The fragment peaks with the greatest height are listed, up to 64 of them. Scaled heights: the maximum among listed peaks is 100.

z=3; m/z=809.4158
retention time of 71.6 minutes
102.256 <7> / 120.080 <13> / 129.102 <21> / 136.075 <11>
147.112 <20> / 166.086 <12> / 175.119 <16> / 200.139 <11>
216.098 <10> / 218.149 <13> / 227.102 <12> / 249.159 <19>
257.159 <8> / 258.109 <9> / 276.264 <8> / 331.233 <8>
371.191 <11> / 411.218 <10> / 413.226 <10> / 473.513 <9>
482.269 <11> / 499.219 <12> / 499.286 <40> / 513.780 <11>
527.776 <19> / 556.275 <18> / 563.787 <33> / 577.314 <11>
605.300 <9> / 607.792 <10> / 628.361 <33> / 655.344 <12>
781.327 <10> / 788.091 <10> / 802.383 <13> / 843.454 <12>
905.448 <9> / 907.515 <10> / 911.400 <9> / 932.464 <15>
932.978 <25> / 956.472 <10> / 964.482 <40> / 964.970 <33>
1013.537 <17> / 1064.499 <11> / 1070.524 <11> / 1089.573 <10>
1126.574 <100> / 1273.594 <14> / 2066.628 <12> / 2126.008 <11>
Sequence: KQEIPPTLM[Oxidation]VM[Oxidation]PGESQPEALAK
How sure: 0.99
Formula: C105H176N26O35S2
Monoisotopic mass: 2425.2233 Da
Precursor error: +0.9 ppm
Explained intensity: 59%
Cleavages seen: 11 of 21
Measured neutral mass: 2425.226 Da
Marked peaks: b2-H2O 2+ = 120.080; y1-H2O = 129.102; y1 = 147.112; y2-H2O = 200.139; int SQ = 216.098; y2 = 218.149; int PE = 227.102; b2 = 257.159; int QE = 258.109; y3 = 331.233; int QEI = 371.191; y8-H2O 2+ = 413.226; b4-NH3 = 482.269; b4 = 499.286; b9 2+ = 527.776; int PPTLM[Oxidation] = 556.275; y11 2+ = 563.787; b10 2+ = 577.314; y6 = 628.361; int PPTLM[Oxidation]V = 655.344; y8 = 843.454; b8 = 907.515; y18 2+ = 964.482; y11 = 1126.574; y12 = 1273.594

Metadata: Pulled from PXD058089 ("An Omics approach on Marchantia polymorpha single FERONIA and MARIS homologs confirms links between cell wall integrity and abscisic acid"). Organism: Marchantia polymorpha. Conditions of this sample: run type: fraction series; material: thallus with rhizoids; pooled conditions: Tak-1, Tak-2, Mpfer-1, Mpmri-1; extract: strong cation exchange fractionation; fraction: SCX fraction 6. The digestion used trypsin. Spectra were acquired by HCD fragmentation; the instrument was Q Exactive Plus.